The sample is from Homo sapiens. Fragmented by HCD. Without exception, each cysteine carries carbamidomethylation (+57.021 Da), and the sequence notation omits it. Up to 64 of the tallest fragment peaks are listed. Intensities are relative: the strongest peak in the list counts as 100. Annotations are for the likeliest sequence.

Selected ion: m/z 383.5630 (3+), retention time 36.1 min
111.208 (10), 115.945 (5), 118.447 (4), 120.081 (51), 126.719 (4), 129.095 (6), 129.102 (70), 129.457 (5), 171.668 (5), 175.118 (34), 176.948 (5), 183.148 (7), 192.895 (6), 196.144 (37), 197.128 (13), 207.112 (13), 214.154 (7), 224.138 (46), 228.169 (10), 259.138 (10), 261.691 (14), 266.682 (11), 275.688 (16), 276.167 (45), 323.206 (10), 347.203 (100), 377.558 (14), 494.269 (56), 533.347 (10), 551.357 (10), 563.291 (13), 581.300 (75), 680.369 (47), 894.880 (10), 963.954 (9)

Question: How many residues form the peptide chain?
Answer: The peptide is 10 residues long.

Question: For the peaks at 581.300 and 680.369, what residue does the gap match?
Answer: The residue mass of valine (V) is 99.068, which matches the gap of 99.069.

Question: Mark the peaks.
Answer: y1 +R = 175.118 | y2 +T = 276.167 | y3 +A = 347.203 | y4 +F = 494.269 | y5 +S = 581.300 | y6 +V = 680.369 | y2-NH3 = 259.138 | y5-H2O = 563.291 | b3-H2O = 323.206 | b5-NH3 = 551.357 | b5-H2O^2+ = 275.688 | precursor-H2O^3+ = 377.558 | internal KV = 228.169 | F immonium = 120.081

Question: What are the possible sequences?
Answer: NIIKVSFATR, 99%

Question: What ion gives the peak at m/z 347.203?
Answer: What appears at m/z 347.203 is y3, namely the last 3 residues (ATR), charge 1+.

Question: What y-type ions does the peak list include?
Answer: y1, y2, y3, y4, y5 and y6.

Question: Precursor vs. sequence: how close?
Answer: Calculation gives m/z 383.5644, hence an error of -3.6 ppm.